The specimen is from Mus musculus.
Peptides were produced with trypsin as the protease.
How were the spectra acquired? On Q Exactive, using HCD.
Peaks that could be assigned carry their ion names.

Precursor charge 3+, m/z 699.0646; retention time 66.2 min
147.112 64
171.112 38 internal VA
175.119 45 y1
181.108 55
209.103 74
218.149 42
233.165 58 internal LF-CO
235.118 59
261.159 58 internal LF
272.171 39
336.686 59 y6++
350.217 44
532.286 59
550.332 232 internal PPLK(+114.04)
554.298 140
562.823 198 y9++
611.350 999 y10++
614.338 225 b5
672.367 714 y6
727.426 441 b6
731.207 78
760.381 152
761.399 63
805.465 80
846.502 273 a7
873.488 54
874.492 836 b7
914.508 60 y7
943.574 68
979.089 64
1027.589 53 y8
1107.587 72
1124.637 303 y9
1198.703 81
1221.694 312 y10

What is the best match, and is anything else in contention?
VRFPNLFPPLK(+114.04)PETVAR
Match probability: 99%